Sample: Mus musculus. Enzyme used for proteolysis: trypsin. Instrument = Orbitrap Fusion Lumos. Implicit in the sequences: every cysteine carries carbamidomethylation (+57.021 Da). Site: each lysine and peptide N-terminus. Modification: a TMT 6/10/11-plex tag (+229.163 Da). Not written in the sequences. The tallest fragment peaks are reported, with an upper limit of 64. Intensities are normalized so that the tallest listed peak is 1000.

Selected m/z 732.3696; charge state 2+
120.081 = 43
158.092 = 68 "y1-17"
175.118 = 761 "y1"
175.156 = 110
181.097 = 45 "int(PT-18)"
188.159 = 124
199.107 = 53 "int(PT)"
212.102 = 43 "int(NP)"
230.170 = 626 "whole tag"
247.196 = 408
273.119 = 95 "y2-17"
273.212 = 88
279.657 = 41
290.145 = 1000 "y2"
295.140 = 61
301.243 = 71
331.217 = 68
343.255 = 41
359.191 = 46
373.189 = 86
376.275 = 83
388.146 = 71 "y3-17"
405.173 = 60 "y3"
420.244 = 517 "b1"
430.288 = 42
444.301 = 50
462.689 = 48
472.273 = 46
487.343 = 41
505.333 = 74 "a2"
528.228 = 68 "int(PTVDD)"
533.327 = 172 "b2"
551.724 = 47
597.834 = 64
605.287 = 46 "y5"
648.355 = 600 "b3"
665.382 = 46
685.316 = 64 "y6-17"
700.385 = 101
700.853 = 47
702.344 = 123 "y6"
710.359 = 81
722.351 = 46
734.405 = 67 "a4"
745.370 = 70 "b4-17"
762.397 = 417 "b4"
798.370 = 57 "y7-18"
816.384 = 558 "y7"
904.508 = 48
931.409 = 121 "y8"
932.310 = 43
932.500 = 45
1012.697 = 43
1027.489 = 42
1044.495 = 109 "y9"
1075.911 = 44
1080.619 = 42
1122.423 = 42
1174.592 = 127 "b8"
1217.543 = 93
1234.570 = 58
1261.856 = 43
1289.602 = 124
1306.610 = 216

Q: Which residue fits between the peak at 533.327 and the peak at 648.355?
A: They sit 115.028 apart, and that matches aspartate (D) (residue mass 115.027).

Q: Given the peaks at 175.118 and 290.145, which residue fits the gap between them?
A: The gap comes to 115.027. The residue that fits is aspartate (D), residue mass 115.027.

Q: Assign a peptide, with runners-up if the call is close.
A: W(kyn)IDNPTVDDR [fairly high, 90%]